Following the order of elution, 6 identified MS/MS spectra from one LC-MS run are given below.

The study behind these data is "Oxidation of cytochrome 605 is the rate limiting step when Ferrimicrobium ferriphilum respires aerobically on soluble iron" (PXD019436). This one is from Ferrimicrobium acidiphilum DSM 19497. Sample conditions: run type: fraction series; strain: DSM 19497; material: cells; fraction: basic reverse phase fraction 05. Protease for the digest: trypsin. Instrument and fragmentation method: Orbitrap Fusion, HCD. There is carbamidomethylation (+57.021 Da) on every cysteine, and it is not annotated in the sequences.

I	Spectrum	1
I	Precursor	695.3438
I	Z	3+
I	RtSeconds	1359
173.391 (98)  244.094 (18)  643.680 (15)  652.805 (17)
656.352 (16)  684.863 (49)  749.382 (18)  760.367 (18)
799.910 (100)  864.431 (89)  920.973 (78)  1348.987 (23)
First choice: NELETEGYAPTVSHQRPR
Match confidence: 90%
Calculated monoisotopic mass: 2083.0083 Da
Organism: Ferrimicrobium acidiphilum
Interpreted peaks: 656.352 (y11^2+) | 684.863 (y12^2+) | 749.382 (y13^2+) | 799.910 (y14^2+) | 864.431 (y15^2+) | 920.973 (y16^2+) | 244.094 (b2)

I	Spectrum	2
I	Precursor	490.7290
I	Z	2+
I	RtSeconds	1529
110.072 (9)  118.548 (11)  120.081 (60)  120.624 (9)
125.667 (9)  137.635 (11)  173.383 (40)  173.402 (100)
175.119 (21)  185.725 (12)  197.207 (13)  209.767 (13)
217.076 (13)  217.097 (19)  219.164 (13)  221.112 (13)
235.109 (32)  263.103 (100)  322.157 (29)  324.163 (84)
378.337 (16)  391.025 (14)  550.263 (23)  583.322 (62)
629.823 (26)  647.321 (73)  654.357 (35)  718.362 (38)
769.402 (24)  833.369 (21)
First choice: FDAPLDM(ox)R
Match confidence: 99%
Calculated monoisotopic mass: 979.4433 Da
Organism: Ferrimicrobium acidiphilum
Interpreted peaks: 175.119 (y1) | 322.157 (y2) | 550.263 (y4) | 647.321 (y5) | 324.163 (y5^2+) | 718.362 (y6) | 833.369 (y7) | 263.103 (b2) | 583.322 (y5-CH4SO) | 654.357 (y6-CH4SO) | 235.109 (a2) | 120.081 (imm(F))

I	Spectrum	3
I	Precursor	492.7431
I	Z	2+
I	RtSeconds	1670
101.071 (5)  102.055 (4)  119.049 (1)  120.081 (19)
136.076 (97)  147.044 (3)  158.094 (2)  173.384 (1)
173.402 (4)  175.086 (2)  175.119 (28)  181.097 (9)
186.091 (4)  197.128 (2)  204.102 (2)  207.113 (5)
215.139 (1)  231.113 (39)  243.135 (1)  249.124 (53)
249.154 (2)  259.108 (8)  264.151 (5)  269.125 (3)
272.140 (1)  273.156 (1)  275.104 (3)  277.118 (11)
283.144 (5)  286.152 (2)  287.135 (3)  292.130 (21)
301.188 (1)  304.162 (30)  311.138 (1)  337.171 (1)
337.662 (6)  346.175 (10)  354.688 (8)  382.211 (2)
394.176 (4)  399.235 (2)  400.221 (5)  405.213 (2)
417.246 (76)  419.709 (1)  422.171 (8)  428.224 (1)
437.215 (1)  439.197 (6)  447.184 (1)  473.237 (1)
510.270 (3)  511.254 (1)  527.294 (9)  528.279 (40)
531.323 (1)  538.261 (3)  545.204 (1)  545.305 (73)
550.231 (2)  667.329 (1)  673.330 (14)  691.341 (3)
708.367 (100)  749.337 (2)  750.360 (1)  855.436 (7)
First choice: EFYQLER
Match confidence: 99%
Calculated monoisotopic mass: 983.4712 Da
Organism: Ferrimicrobium acidiphilum
Interpreted peaks: 175.119 (y1) | 304.162 (y2) | 417.246 (y3) | 545.305 (y4) | 273.156 (y4^2+) | 708.367 (y5) | 354.688 (y5^2+) | 855.436 (y6) | 428.224 (y6^2+) | 277.118 (b2) | 158.094 (y1-NH3) | 286.152 (y2-H2O) | 287.135 (y2-NH3) | 399.235 (y3-H2O) | 400.221 (y3-NH3) | 527.294 (y4-H2O) | 528.279 (y4-NH3) | 264.151 (y4-H2O^2+) | 691.341 (y5-NH3) | 346.175 (y5-NH3^2+) | 419.709 (y6-NH3^2+) | 259.108 (b2-H2O) | 422.171 (b3-H2O) | 550.231 (b4-H2O) | 102.055 (a1) | 249.124 (a2) | 215.139 (internal-LE-CO) | 243.135 (internal-LE) | 283.144 (internal-FY-CO) | 292.130 (internal-YQ) | 311.138 (internal-FY) | 405.213 (internal-YQL) | 439.197 (internal-FYQ) | 101.071 (imm(Q)) | 120.081 (imm(F)) | 136.076 (imm(Y))

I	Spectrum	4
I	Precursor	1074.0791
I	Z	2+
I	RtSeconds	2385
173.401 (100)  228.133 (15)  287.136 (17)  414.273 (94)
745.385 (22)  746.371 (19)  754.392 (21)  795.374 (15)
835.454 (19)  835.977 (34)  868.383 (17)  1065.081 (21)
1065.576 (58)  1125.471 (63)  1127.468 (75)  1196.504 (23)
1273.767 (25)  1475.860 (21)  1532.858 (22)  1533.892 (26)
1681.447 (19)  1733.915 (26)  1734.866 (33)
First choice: NLSYHGTTFGALSLTGLPGIK
Match confidence: 90%
Calculated monoisotopic mass: 2146.1423 Da
Organism: Ferrimicrobium acidiphilum
Interpreted peaks: 414.273 (y4) | 1273.767 (y13) | 1475.860 (y15) | 1532.858 (y16) | 835.454 (y17^2+) | 228.133 (b2) | 1733.915 (b17) | 1065.081 (precursor-H2O^2+) | 1065.576 (precursor-NH3^2+)

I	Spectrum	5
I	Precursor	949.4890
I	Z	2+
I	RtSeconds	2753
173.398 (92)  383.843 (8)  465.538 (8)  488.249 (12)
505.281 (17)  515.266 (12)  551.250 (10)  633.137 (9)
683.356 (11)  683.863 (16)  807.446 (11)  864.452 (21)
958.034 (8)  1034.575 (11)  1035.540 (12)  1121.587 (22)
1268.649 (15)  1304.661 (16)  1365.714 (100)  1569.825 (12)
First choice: GIASGFPFSGIGSSLEIMK
Match confidence: 90%
Calculated monoisotopic mass: 1896.9655 Da
Organism: Ferrimicrobium acidiphilum
Interpreted peaks: 864.452 (y8) | 1034.575 (y10) | 1121.587 (y11) | 1268.649 (y12) | 1365.714 (y13) | 683.356 (y13^2+) | 1569.825 (y15) | 515.266 (b6-H2O) | 683.863 (y13^2+ isotope)

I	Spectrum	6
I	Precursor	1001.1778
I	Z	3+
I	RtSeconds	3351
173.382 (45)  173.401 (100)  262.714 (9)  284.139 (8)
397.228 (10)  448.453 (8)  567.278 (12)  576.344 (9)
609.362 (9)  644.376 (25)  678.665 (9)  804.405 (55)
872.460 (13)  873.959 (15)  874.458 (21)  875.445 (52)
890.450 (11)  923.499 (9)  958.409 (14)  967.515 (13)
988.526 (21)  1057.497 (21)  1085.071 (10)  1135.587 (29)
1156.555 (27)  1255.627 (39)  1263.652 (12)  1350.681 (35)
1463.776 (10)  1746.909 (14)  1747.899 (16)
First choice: MSDVDPELAVVVPWISGAFLACPTSALR
Match confidence: 90%
Calculated monoisotopic mass: 3000.5089 Da
Organism: Ferrimicrobium acidiphilum
Interpreted peaks: 644.376 (y6) | 804.405 (y7) | 875.445 (y8) | 988.526 (y9) | 1135.587 (y10) | 1263.652 (y12) | 1350.681 (y13) | 1463.776 (y14) | 1746.909 (y16) | 873.959 (y16^2+) | 923.499 (y17^2+) | 958.409 (b9) | 1057.497 (b10) | 1156.555 (b11) | 1255.627 (b12) | 284.139 (internal-PW) | 397.228 (internal-PWI) | 609.362 (internal-PELAVV) | 874.458 (y16^2+ isotope) | 1747.899 (y16 isotope)